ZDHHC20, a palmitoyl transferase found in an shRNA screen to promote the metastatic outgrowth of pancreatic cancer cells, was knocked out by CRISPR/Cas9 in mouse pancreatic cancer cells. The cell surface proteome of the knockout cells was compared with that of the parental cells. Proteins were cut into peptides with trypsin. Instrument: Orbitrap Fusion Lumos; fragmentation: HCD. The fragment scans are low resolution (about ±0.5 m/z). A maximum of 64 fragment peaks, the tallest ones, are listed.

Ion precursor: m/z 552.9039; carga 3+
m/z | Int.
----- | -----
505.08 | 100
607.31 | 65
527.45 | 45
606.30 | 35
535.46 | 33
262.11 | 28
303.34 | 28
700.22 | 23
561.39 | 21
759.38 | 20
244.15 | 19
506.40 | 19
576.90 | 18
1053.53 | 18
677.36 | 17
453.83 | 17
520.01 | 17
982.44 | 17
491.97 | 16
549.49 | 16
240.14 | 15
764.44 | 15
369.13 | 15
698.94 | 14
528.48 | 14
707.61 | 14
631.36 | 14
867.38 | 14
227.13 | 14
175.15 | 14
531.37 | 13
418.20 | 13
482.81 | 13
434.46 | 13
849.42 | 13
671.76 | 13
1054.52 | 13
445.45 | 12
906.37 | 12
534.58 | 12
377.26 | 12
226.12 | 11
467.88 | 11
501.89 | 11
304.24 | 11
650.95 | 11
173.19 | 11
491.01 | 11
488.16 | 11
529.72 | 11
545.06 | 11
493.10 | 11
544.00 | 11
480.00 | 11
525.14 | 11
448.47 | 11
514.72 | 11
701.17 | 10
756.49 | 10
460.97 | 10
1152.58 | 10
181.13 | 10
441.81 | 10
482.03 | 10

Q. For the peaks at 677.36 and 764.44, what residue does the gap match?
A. Spacing 87.08 -> serine (S), residue mass 87.03.

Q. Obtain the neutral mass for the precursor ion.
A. 1655.690 Da, obtained as 3 × (m/z − 1.00728).

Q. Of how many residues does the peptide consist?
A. A total of 15 residues.

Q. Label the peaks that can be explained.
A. y(2) (303.34); y(3) (418.20); y(5) (606.30); y(6) (677.36); y(7) (764.44); y(8) (867.38); y(8)^2 (434.46); y(9) (982.44); y(9)^2 (491.97); y(10) (1053.53); y(10)^2 (527.45); y(11) (1152.58); y(13)^2 (707.61); b(2) (244.15); b(4) (505.08); b(2)-H2O (226.12); b(2)-NH3 (227.13); b(4)-NH3 (488.16); y(11)^2 or b(11)^2 (576.90); y(10) 13C (1054.52)

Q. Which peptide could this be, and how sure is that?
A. {"DQNM(ox)VADCSATSDRK": "confident"}

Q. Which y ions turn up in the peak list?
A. y2, y3, y5, y6, y7, y8, y9, y10, y11 and y13.

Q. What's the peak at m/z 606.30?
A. The peak at m/z 606.30 comes from y(5), that is, the last 5 residues (TSDRK), charge 1+.